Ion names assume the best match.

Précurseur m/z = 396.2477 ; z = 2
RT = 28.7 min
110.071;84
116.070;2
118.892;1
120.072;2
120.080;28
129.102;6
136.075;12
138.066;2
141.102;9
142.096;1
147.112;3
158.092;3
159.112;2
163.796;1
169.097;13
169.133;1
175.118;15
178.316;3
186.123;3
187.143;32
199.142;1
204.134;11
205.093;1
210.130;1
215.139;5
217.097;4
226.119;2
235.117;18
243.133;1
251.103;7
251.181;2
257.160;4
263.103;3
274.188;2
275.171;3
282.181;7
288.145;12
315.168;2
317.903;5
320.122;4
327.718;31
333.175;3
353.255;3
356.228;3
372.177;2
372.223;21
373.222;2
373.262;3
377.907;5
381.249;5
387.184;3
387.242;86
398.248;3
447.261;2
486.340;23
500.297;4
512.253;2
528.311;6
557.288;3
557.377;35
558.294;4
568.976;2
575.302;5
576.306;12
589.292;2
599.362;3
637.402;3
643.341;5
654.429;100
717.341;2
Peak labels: 175.118 y(1); 274.188 y(2); 486.340 y(4); 557.377 y(5); 654.429 y(6); 327.718 y(6) 2+; 235.117 b(2); 158.092 y(1)-NH3; 257.160 y(2)-NH3; 356.228 y(3)-NH3; 637.402 y(6)-NH3; 288.145 b(3)-H2O; 500.297 b(5)-H2O; 599.362 b(6)-H2O; 387.242 precursor-H2O 2+; 141.102 internal PA-CO; 169.097 internal PA; 199.142 internal VV; 282.181 internal PAI; 381.249 internal PAIV; 110.071 Imm-H
First choice: HPAIVVR (confidence 99%)
Chemical formula: C36H62N12O8; Calculated mass: 790.4814 Da; Precursor mass error: -0.6 ppm; Explained intensity: 66%; Bonds covered: 5 of 6; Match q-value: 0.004; Source protein: 60S ribosomal protein l23 (FGENESH: predicted gene_9.274, A0A061AUT5); Protein's organism: Rhodotorula toruloides; Precursor neutral mass: 790.481 Da; Order not shown by the fragments: I4-V5

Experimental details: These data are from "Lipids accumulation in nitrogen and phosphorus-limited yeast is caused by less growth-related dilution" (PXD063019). The study covers Yarrowia lipolytica and Rhodotorula toruloides. Sample conditions: strain: IFO0880; material: cells; method: label-free data-dependent acquisition, Orbitrap Fusion Lumos. Peptides were produced with trypsin as the protease. Method used for fragmentation: HCD.